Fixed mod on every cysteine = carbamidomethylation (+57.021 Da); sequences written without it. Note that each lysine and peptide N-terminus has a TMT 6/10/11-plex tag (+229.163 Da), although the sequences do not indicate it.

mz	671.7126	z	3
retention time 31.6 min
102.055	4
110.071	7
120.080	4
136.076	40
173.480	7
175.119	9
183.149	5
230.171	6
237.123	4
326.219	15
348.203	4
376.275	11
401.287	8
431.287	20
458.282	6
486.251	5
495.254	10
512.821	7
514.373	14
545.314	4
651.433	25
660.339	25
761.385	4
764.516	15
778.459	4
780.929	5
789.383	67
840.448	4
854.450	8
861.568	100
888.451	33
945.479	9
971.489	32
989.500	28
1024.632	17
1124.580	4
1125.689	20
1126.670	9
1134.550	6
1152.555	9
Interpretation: VESDEVTYPLHIILR (0.99)
Formula: C89[13C]4H150N21[15N]O27 | Cleavages seen: 12 of 14 | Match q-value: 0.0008 | Protein match: Carboxypeptidase (CHLRE_17g734900v5, A0A2K3CRC1) | Protein positions: 403-417 | Species: Chlamydomonas reinhardtii | Neutral mass: 2012.116 Da | Stretches of unproven order: V1-E2
Ion assignments:
175.119 → y1
401.287 → y3
514.373 → y4
651.433 → y5
326.219 → y5++
764.516 → y6
861.568 → y7
431.287 → y7++
1024.632 → y8
512.821 → y8++
1125.689 → y9
458.282 → b2
545.314 → b3
660.339 → b4
789.383 → b5
888.451 → b6
989.500 → b7
1152.555 → b8
971.489 → b7-H2O
1134.550 → b8-H2O
761.385 → a5
348.203 → int. PLH
102.055 → E immonium
110.071 → H immonium
136.076 → Y immonium
230.171 → tag ion

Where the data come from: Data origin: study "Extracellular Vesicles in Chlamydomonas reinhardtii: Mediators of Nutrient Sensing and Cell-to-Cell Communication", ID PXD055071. Origin (species): Chlamydomonas reinhardtii. The study examines extracellular vesicles released by the green microalga Chlamydomonas reinhardtii at different growth stages and under nitrogen depletion. EV proteomes were compared across logarithmic growth, nitrogen depletion and plateau (stationary) stage cultures, each in triplicate. The peptides come from proteins digested with trypsin. Setup: Orbitrap Fusion, HCD.